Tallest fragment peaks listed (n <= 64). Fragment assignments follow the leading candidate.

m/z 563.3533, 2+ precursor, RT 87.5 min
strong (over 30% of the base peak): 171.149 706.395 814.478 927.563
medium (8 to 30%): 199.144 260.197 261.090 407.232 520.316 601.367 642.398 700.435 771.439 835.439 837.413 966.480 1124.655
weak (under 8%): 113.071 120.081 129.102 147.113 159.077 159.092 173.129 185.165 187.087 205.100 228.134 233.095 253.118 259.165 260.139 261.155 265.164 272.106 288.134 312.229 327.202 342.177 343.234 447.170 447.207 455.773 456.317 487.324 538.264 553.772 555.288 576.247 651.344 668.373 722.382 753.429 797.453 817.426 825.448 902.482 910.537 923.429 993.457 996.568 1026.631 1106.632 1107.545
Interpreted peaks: 147.113 (y1) | 260.197 (y2) | 487.324 (y4) | 601.367 (y5) | 700.435 (y6) | 814.478 (y7) | 927.563 (y8) | 1026.631 (y9) | 199.144 (b2) | 312.229 (b3) | 753.429 (b7) | 129.102 (y1-H2O) | 797.453 (y7-NH3) | 910.537 (y8-NH3) | 455.773 (y8-NH3^2) | 171.149 (a2) | 228.134 (int(IN)) | 327.202 (int(VIN)) | 342.177 (int(NNI))
Best candidate: VVINVNNILK
Certainty: 99%
Elemental formula: C51H92N14O14 | Monoisotopic mass: 1124.6917 Da | Precursor error: +0.3 ppm | Explained intensity: 48% | Bonds covered: 9 of 9 | Source protein: Nuclear pore complex protein Nup133 (NUP133, Q8WUM0) | Residues: 724-733 | Organism: Homo sapiens | Measured neutral mass: 1124.692 Da | Order not fixed by the main ion series: none
Further peaks fit a co-eluting peptide: GTMEWIM[+15.9949]IK [z=2] - 159.077 (b2) | 407.232 (y3) | 520.316 (y4) | 706.395 (y5) | 835.439 (y6) | 966.480 (y7)

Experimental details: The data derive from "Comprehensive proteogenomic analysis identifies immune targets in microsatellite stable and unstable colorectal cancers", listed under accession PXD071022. The specimen is from Homo sapiens. Recorded for this sample: material: primary tumor tissue (colon); clinical group: colorectal adenocarcinoma; extract: HLA class I peptides (W6/32 immunoprecipitation). Prep note: protease digestion skipped. Spectra were acquired on Orbitrap Ascend.